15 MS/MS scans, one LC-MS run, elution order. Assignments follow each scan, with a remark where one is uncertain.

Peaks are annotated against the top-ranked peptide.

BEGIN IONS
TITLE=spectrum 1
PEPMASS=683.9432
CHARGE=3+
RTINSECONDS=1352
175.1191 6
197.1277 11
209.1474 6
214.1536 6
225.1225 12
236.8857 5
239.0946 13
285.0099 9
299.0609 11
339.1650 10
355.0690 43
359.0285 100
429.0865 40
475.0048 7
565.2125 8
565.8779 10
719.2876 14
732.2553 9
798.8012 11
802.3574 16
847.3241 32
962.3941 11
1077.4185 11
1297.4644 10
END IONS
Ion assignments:
y1 +R	175.1191
y7	802.3574
y8 +C[Carbamidomethyl]	962.3941
y9 +D	1077.4185
y14++	798.8012
y15++ +P	847.3241
b2-NH3	225.1225
b3-H2O	339.1650
a2	214.1536
Call: QLDPC[Carbamidomethyl]SGNTDC[Carbamidomethyl]GN[Ammonia-loss]GQC[Carbamidomethyl]KR (prob. 25%); else QLDPC[Carbamidomethyl]SGNTDC[Carbamidomethyl]GNGQ[Ammonia-loss]C[Carbamidomethyl]KR (prob. 15%)
These differ only in where the modification sits.

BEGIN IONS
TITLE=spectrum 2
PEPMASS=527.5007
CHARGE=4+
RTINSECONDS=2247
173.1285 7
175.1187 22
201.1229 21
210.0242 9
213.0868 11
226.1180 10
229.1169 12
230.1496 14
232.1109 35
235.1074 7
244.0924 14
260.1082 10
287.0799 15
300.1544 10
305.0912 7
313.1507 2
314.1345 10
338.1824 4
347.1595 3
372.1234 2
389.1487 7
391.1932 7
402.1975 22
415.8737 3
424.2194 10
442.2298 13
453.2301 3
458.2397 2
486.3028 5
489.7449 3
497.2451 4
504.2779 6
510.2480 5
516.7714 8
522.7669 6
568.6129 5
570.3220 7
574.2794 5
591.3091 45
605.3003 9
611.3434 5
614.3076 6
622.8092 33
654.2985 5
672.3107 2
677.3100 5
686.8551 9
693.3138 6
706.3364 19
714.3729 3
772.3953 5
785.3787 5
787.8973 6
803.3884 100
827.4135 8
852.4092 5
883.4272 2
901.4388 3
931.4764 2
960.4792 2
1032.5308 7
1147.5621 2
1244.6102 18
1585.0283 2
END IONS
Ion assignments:
y1 +R	175.1187
y3 +SE	391.1932
y4 +L	504.2779
y5 +S	591.3091
y6 +D	706.3364
y7 +P	803.3884
y7++	402.1975
y8 +K	931.4764
y9 +T	1032.5308
y9++	516.7714
y10 +D	1147.5621
y10++	574.2794
y11 +P	1244.6102
y11++	622.8092
y12++ +K	686.8551
y12+++	458.2397
y14++ +AM	787.8973
y15++ +E	852.4092
y15+++	568.6129
b3 +GSC[Carbamidomethyl]	305.0912
y7-H2O	785.3787
b3-H2O	287.0799
internal-SL-CO	173.1285
internal-SL	201.1229
internal-PD	213.0868
internal-VE	229.1169
internal-TK	230.1496
internal-C[Carbamidomethyl]V-CO	232.1109
internal-C[Carbamidomethyl]V	260.1082
internal-VEA	300.1544
internal-PDT	314.1345
internal-C[Carbamidomethyl]VE	389.1487
internal-KPDT	442.2298
Call: GSC[Carbamidomethyl]VEAMKPDTKPDSLSER (prob. 75%)

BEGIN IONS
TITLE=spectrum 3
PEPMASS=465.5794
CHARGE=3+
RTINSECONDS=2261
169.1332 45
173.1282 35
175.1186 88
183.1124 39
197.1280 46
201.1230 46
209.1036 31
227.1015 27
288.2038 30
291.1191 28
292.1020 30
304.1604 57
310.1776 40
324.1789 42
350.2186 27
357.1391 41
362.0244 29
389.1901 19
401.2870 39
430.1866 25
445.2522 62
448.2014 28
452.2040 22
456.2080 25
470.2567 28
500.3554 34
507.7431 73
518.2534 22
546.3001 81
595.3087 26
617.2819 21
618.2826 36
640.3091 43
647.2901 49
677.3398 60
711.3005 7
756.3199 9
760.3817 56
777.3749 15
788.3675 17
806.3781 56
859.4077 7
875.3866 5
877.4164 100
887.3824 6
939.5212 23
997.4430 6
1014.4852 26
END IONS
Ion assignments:
y1 +R	175.1186
y4 +GNV	445.2522
y5 +T	546.3001
y6 +M	677.3398
y7 +E	806.3781
y8 +A	877.4164
y9 +H	1014.4852
y9++	507.7431
y7-H2O	788.3675
y8-H2O	859.4077
y9-NH3	997.4430
internal-VIH	350.2186
Call: APVIHAEMTGNVR (prob. 99%)
PTMs: none; Elemental formula: C59H99N19O18S; Order taken from the database: A1-I4, G10-V12

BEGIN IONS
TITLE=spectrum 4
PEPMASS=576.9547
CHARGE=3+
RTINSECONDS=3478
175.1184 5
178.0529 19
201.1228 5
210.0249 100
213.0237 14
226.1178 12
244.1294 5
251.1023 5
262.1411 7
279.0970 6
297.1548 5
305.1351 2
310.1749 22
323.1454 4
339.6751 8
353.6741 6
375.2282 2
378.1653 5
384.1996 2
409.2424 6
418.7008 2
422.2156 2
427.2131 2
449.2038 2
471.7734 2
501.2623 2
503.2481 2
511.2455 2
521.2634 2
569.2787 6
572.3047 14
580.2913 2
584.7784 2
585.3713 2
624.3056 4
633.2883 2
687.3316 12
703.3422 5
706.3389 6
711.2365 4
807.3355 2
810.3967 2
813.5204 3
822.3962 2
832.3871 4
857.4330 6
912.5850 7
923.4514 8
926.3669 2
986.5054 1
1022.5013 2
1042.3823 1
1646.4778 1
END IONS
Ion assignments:
y2 +DK	262.1411
y3 +I	375.2282
y7	822.3962
y8 +T	923.4514
y9 +V	1022.5013
y10++ +H	580.2913
b3 +NAH	323.1454
b4 +V	422.2156
b5 +F	569.2787
b6 +H	706.3389
b6++	353.6741
b9++ +VTD	511.2455
b10++ +F	584.7784
y2-H2O	244.1294
y9-NH3++	503.2481
b3-H2O	305.1351
b11-NH3++	633.2883
Call: NAHVFHVTDFNAIDK via the M+1 peak (prob. 99%)
PTMs: none; Elemental formula: C78H114N22O23; Order taken from the database: N1-H3, N11-A12, D14-K15

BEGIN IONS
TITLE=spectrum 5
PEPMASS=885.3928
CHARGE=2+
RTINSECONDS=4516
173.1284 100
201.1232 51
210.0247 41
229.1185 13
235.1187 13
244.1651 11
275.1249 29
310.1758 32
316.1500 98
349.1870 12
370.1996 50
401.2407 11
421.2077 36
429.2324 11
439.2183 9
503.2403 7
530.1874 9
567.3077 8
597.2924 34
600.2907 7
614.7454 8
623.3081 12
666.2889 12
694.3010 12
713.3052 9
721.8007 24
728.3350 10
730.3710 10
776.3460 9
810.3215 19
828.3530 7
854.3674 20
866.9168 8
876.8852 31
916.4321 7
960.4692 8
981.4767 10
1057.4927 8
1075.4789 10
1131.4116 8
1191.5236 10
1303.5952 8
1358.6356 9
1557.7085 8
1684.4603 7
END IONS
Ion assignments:
y2 +YK	310.1758
y3 +E	439.2183
y4 +K	567.3077
y5 +Y	730.3710
y7 +TE	960.4692
y8 +D	1075.4789
y9++ +D[Cation:Ca]	614.7454
b2 +SI	201.1232
b3 +D	316.1500
b4 +L	429.2324
b7 +LD[Cation:Ca]D	810.3215
b11++	666.2889
y3-H2O	421.2077
y8-H2O	1057.4927
b12-H2O++	721.8007
a2	173.1284
a4	401.2407
prec-NH3++	876.8852
internal-ID	229.1185
Call: SIDLLDDTEYKEYK plus a calcium ion in place of two protons (+37.947 Da), site not determined (prob. 90%)

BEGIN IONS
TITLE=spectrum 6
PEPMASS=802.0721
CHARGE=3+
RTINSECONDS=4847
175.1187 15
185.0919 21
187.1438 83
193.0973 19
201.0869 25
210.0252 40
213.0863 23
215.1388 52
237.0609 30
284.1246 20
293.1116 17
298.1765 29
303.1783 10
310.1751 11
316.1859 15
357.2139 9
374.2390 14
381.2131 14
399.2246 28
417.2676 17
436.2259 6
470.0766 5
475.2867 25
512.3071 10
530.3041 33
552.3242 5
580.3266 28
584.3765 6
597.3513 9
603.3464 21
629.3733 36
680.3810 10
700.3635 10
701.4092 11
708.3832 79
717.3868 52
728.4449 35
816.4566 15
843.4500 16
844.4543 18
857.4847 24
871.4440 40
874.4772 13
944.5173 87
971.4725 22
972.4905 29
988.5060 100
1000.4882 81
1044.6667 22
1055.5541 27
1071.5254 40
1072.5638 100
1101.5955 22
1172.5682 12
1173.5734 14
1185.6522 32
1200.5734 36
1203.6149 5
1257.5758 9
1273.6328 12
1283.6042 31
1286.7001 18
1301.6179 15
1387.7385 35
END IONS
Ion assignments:
y3 +NLK	374.2390
y4 +T	475.2867
y6 +GA	603.3464
y7 +N	717.3868
y8 +V	816.4566
y10 +N[Deamidated]G	988.5060
y11 +L	1101.5955
b4	580.3266
b5 +Q	708.3832
b6 +Y	871.4440
b6++	436.2259
b7 +E	1000.4882
b8 +A	1071.5254
b9 +E	1200.5734
b10 +T	1301.6179
y3-NH3	357.2139
y7-NH3	700.3635
y10-NH3	971.4725
b10-H2O	1283.6042
a6	843.4500
a7	972.4905
a9	1172.5682
a6 isotope	844.4543
a9 isotope	1173.5734
Call: RFLYQYEAETLN[Deamidated]GVNGATNLK via the M+2 peak (prob. 85%)
PTMs: deamidation on N12; Elemental formula: C107H164N28O35; Protein match: Apolipoprotein B-100 (LOC106571178, A0A1S3M854); Position in protein: 43-63; Order taken from the database: R1-Y4, N12-G13, G16-A17, N19-K21

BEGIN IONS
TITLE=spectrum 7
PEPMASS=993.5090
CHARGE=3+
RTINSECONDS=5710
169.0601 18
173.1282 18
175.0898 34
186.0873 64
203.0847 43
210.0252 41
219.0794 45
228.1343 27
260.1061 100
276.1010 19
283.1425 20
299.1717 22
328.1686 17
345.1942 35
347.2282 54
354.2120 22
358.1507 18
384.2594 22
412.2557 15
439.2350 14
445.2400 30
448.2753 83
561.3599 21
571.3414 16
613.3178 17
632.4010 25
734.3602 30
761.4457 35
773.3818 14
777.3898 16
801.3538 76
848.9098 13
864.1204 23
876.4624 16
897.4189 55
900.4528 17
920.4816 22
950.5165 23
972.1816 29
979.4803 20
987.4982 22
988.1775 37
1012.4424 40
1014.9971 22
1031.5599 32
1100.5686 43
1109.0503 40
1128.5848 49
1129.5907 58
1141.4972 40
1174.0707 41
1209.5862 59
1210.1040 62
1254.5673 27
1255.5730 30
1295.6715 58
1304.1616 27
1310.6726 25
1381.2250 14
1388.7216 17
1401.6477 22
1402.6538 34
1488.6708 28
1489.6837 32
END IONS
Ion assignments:
y3 +SIK	347.2282
y4 +T	448.2753
y5 +I	561.3599
y6 +A	632.4010
y7 +E	761.4457
y8 +D	876.4624
y12	1310.6726
y18++	1031.5599
y20++ +GH	1128.5848
y21++ +Y	1210.1040
y25+++	920.4816
b2 +M[Oxidation]A	219.0794
b3 +G	276.1010
b20++	1109.0503
prec-NH3+++	987.4982
internal-GLG	228.1343
internal-AGLG	299.1717
internal-YGH	358.1507
Call: M[Oxidation]AGLGLYGHYVRPHVGTYLDEAITSIK via the M+1 peak (prob. 30%)

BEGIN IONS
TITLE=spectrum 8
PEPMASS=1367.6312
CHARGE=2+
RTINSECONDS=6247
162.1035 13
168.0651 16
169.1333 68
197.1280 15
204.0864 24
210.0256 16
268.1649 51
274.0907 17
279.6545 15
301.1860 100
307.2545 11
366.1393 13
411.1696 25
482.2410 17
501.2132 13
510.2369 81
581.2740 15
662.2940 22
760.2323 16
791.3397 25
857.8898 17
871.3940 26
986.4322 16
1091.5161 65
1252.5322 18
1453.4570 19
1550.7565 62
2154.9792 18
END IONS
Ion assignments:
y3 +PGK	301.1860
y9	1091.5161
y14	1550.7565
b4	411.1696
b5 +V	510.2369
b6 +A	581.2740
a5	482.2410
internal-PV-CO	169.1333
internal-PV	197.1280
internal-GIP	268.1649
internal-PEC[Carbamidomethyl]FK	662.2940
internal-PEC[Carbamidomethyl]FKE	791.3397
Call: C[Pyro-carbamidomethyl]GIPVASQC[Carbamidomethyl]IDGTLSTPEC[Carbamidomethyl]FKEPGK (prob. 35%)

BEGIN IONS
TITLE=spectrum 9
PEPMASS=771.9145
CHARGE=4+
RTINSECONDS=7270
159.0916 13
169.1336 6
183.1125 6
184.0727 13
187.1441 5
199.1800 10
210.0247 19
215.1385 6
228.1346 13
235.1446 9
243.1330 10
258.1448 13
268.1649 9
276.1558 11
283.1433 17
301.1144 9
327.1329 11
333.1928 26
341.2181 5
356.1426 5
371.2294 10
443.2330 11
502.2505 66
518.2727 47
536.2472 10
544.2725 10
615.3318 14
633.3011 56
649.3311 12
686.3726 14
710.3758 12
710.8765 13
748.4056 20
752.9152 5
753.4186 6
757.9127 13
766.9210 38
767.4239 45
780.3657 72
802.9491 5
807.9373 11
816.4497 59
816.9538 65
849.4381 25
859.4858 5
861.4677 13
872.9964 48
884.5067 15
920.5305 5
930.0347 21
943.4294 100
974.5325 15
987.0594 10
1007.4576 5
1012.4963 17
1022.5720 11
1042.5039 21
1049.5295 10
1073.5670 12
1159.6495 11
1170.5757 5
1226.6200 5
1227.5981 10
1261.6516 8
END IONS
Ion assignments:
y2 +WK	333.1928
y4 +GQ	518.2727
y5 +N[Deamidated]	633.3011
y6 +F	780.3657
y7 +Y	943.4294
y8 +V	1042.5039
y10 +NA	1227.5981
b3 +IKE	371.2294
b8	884.5067
b13++	710.3758
b14++ +L	766.9210
b15++ +V	816.4497
b16++ +L	872.9964
b14-H2O++	757.9127
b15-NH3++	807.9373
b17-H2O++	920.5305
prec-H2O++++	767.4239
internal-EL-CO	215.1385
internal-LN	228.1346
internal-EL	243.1330
internal-KE	258.1448
internal-VPA	268.1649
internal-N[Deamidated]GQ	301.1144
internal-LLN	341.2181
internal-PAHTE	536.2472
internal-PAHTEL	649.3311
imm. W	159.0916
b13++ isotope	710.8765
b15++ isotope	816.9538
Call: IKELVDSVPAHTELVLLNAVYFN[Deamidated]GQWK (prob. 98%)
PTMs: deamidation on N23; Elemental formula: C144H222N34O41; Protein match: Plasma protease C1 inhibitor (LOC106602690, A0A1S3RGH0); Position in protein: 386-412; Order taken from the database: I1-E3, L4-V8, P9-E13, N18-A19, G24-Q25, W26-K27

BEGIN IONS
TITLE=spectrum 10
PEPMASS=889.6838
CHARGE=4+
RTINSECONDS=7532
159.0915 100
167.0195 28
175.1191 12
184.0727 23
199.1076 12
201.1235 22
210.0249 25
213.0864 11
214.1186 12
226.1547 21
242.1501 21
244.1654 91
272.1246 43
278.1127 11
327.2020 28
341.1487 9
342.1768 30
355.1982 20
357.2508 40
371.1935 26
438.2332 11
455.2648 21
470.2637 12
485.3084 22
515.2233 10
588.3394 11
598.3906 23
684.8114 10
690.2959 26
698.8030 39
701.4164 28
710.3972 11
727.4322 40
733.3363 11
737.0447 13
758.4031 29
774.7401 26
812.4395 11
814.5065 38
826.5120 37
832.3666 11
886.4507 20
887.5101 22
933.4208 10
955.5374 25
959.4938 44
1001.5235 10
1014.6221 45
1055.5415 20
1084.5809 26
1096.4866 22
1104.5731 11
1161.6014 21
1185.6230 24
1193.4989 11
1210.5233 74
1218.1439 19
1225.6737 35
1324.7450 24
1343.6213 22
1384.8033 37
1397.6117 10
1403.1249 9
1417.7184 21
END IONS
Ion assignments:
y2 +PK	244.1654
y3 +L	357.2508
y4 +Q	485.3084
y5 +L	598.3906
y6 +E	727.4322
y7 +V	826.5120
y8 +E	955.5374
y9 +E	1084.5809
y10 +T	1185.6230
y12 +TM	1417.7184
y16++	886.4507
b8	832.3666
b9 +T	933.4208
b10 +Y	1096.4866
b11 +N	1210.5233
b12++ +W	698.8030
y2-H2O	226.1547
y6-NH3	710.3972
b4-H2O	341.1487
b11-NH3	1193.4989
b12-NH3++	690.2959
internal-PT	199.1076
internal-VT	201.1235
internal-LQ	242.1501
internal-YN	278.1127
internal-PTGV	355.1982
internal-ELQ	371.1935
internal-VELQ	470.2637
imm. W	159.0915
Call: AEGTEKTDTYNWLLC[Carbamidomethyl]PTGVTMTEEVELQLPK via the M+2 peak (prob. 99%)
PTMs: carbamidomethylation on C15; Elemental formula: C155H245N37O54S2; Protein match: Alpha-2-macroglobulin (LOC106580921, A0A1S3NRT6); Position in protein: 922-952; Order taken from the database: A1-D8, L13-C15, P16-V19, T20-M21, P30-K31

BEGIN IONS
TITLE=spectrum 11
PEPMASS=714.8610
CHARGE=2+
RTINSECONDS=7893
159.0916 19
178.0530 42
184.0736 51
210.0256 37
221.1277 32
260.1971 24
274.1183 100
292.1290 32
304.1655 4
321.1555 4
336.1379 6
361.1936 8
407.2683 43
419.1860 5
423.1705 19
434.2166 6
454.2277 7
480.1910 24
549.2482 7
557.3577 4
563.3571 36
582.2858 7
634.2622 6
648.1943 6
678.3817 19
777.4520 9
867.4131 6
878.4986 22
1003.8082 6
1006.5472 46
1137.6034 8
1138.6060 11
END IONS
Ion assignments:
y2 +LK	260.1971
y3 +F	407.2683
y5 +GV	563.3571
y6 +D	678.3817
y7 +V	777.4520
y8 +T	878.4986
y11 +MGA	1137.6034
b2 +[Carbamyl]-TF	292.1290
b3 +M	423.1705
b4 +G	480.1910
b2-H2O	274.1183
b6-H2O	634.2622
internal-GVF	304.1655
internal-FMG	336.1379
y11 isotope	1138.6060
Call: [Carbamyl]-TFMGATVDGVFLK (prob. 90%)
PTMs: carbamylation on the N-terminus; Elemental formula: C65H101N15O19S; Order taken from the database: T1-F2, G9-V10, L12-K13

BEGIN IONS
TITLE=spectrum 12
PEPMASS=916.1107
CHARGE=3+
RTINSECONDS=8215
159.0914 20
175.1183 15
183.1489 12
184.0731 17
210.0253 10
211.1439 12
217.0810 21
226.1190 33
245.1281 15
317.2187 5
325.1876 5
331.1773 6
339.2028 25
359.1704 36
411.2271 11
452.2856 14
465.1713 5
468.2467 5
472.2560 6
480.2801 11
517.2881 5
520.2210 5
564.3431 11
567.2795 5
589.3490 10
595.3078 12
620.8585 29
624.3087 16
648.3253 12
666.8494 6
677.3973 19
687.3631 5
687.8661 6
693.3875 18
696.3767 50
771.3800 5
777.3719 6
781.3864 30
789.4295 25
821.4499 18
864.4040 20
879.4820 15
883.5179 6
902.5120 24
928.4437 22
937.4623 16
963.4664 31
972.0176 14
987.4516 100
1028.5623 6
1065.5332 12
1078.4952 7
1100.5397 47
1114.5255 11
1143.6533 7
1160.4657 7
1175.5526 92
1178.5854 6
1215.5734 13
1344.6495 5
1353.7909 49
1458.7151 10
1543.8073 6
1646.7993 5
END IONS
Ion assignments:
y1 +R	175.1183
y4 +GVW	517.2881
y5 +M	648.3253
y6 +E	777.3719
y7 +S	864.4040
y8 +V	963.4664
y9 +D	1078.4952
y10 +P	1175.5526
y14	1646.7993
b6	624.3087
b7 +F	771.3800
b9 +TD	987.4516
b10 +I	1100.5397
b12 +PF	1344.6495
b13 +N	1458.7151
internal-NIP	325.1876
internal-PFN	359.1704
internal-IPFN	472.2560
imm. W	159.0914
Call: RAED[Dehydrated]GIFTDIPFNIPDVSEMGVWR (prob. 70%); else RAE[Dehydrated]DGIFTDIPFNIPDVSEMGVWR (prob. 20%)
These differ only in where the modification sits.
Protein match: Complement C4 (LOC106573398, A0ABM3EVL7); Position in protein: 178-201

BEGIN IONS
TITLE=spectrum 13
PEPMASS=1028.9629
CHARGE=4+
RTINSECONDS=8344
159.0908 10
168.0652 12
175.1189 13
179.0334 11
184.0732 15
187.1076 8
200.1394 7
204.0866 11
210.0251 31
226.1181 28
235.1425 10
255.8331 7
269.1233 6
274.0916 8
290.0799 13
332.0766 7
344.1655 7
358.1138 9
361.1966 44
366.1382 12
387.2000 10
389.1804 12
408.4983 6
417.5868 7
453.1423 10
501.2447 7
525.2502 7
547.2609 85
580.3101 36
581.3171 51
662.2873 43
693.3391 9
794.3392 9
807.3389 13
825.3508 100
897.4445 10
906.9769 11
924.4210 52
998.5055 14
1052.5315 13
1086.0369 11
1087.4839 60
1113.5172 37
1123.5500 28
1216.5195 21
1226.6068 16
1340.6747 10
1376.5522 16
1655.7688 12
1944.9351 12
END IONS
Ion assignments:
y1 +R	175.1189
y2 +W	361.1966
y4 +GE	547.2609
y5 +N[Deamidated]	662.2873
y6 +Y	825.3508
y7 +V	924.4210
y8 +Y	1087.4839
y9 +E	1216.5195
y10 +C[Carbamidomethyl]	1376.5522
y2-NH3	344.1655
y6-H2O	807.3389
b3-H2O	269.1233
internal-PQ	226.1181
internal-C[Carbamidomethyl]E	290.0799
internal-PQY	389.1804
internal-C[Carbamidomethyl]EY	453.1423
imm. W	159.0908
Call: GTQGFNILTGEFVDHVLDPQYYGGQC[Carbamidomethyl]EYVYN[Deamidated]GEWR (prob. 90%)
PTMs: carbamidomethylation on C26 and deamidation on N31; Elemental formula: C186H258N46O59S; Protein match: Complement component C8 alpha chain (c8a, A0A1S3LZ65); Position in protein: 184-218; Order taken from the database: G1-Q25, G32-E33

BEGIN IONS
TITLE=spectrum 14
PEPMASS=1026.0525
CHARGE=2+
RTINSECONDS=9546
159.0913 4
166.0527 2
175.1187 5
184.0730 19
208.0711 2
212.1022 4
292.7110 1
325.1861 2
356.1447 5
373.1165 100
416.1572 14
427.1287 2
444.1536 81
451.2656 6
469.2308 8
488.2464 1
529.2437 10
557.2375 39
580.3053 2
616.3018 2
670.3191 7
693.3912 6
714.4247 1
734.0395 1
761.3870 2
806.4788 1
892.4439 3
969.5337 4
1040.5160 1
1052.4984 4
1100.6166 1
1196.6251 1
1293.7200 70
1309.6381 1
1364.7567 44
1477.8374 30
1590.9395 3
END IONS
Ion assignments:
y1 +R	175.1187
y3 +YL	451.2656
y4 +E	580.3053
y5 +L	693.3912
y6 +I	806.4788
y7 +Y	969.5337
y10 +PNI	1293.7200
y11 +A	1364.7567
y12 +L	1477.8374
b3-NH3	373.1165
b4-NH3	444.1536
b5-NH3	557.2375
b6-NH3	670.3191
internal-PN	212.1022
internal-PNI	325.1861
internal-PNIY	488.2464
Call: QNM[Oxidation]ALLAPNIYILEYLR (prob. 99%)
PTMs: oxidation on M3; Elemental formula: C94H151N23O26S; Order taken from the database: Q1-L5, P8-I10, Y15-L16

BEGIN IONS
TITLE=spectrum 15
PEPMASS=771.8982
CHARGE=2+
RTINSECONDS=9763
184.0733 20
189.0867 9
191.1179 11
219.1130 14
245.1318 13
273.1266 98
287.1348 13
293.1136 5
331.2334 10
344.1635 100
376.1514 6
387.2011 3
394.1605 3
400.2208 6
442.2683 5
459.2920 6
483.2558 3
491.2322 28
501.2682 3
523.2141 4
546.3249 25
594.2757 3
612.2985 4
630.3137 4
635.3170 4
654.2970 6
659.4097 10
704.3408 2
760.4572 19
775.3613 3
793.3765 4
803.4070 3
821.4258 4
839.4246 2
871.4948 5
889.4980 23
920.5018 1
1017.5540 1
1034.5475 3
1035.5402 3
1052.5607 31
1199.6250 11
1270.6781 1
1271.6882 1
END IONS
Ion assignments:
y3 +AIK	331.2334
y4 +Q	459.2920
y5 +S	546.3249
y6 +I	659.4097
y7 +T	760.4572
y8 +E	889.4980
y9 +Y	1052.5607
y10 +F	1199.6250
y11 +A	1270.6781
b2 +[Formyl]-LM	273.1266
b3 +A	344.1635
b4 +F	491.2322
b5 +Y	654.2970
y4-NH3	442.2683
y8-H2O	871.4948
y9-H2O	1034.5475
y9-NH3	1035.5402
a2	245.1318
internal-AF-CO	191.1179
internal-AF	219.1130
internal-SQA	287.1348
internal-YE	293.1136
internal-YET-H2O	376.1514
internal-YET	394.1605
internal-ISQA	400.2208
y11 isotope	1271.6882
Call: [Formyl]-LMAFYETISQAIK (prob. 90%)
PTMs: formylation on the N-terminus; Elemental formula: C71H111N15O21S; Protein match: Apolipoprotein A-I (APOA1, B5XBH3); Position in protein: 249-261; Order taken from the database: L1-M2, A11-K13

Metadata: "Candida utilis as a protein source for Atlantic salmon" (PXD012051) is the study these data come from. The sample originates from Salmo salar. Conditions of this sample: material: blood plasma. enzyme=trypsin. Which instrument? Q Exactive.